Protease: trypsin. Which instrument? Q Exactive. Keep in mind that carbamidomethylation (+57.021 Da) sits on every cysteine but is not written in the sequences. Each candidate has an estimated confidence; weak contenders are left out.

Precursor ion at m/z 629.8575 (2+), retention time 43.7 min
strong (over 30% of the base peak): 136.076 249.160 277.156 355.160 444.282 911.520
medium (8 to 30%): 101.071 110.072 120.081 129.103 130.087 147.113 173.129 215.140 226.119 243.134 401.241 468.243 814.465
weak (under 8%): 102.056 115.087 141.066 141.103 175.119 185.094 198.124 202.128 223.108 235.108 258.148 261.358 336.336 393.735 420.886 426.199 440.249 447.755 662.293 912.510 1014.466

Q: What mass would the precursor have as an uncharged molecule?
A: The neutral mass is 1257.700 Da, from (m/z − 1.00728) × 2.

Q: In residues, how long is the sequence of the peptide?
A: The peptide is 11 residues long.

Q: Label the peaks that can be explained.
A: immonium Q at 101.071 | immonium E at 102.056 | y1-H2O at 129.103 | y1-NH3 at 130.087 | immonium Y at 136.076 | y1 at 147.113 | int PS at 185.094 | int PQ-CO at 198.124 | int EI-CO at 215.140 | int PQ at 226.119 | int YA at 235.108 | int EI at 243.134 | a2 at 249.160 | b2 at 277.156 | int PQE at 355.160 | int APQE at 426.199 | y4 at 444.282 | y8-NH3++ at 447.755 | int PQEI at 468.243 | y7 at 814.465 | y8 at 911.520

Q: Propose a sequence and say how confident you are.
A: LYAPQEIPSIK
Confidence in the match: 99%

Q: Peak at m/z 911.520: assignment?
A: The m/z 911.520 peak is y8, meaning the last 8 residues (PQEIPSIK), charge 1+.

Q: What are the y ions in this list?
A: y1, y4, y7 and y8.

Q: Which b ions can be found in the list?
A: b2.

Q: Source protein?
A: V-type ATPase 116 kDa subunit (TPE_1523, S6A038, Treponema pedis), residues 299 to 309.